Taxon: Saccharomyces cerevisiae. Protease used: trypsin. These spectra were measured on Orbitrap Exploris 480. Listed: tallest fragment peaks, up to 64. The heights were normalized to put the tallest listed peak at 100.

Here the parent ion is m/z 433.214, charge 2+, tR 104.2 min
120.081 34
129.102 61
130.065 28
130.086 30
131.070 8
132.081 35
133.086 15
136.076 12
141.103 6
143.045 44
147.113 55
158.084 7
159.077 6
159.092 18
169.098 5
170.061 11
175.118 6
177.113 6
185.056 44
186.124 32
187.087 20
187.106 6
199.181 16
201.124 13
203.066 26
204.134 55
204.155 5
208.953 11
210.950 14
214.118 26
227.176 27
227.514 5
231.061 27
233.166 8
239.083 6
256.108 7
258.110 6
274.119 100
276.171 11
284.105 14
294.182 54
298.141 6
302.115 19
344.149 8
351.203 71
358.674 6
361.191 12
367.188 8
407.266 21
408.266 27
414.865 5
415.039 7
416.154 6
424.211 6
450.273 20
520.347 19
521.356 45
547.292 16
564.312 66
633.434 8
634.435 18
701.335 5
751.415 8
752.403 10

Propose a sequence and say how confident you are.
DWNVFGK
ID confidence: 98%

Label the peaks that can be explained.
| m/z | ion |
|---|---|
| 147.11 | y1 |
| 204.13 | y2 |
| 351.20 | y3 |
| 450.27 | y4 |
| 564.31 | y5 |
| 302.12 | b2 |
| 416.15 | b3 |
| 129.10 | y1-H2O |
| 130.09 | y1-NH3 |
| 186.12 | y2-H2O |
| 187.11 | y2-NH3 |
| 547.29 | y5-NH3 |
| 367.19 | y6-NH3²⁺ |
| 284.11 | b2-H2O |
| 274.12 | a2 |
| 424.21 | parent-H2O²⁺ |
| 120.08 | imm(F) |
| 159.09 | imm(W) |

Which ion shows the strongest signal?
The peak at m/z 274.119 is a2: the first 2 residues (DW), charge 1+, minus CO.

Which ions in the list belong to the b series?
b2 and b3.

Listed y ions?
y1, y2, y3, y4 and y5.

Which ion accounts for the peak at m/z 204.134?
Identity of m/z 204.134: y2 - the last 2 residues (GK), charge 1+.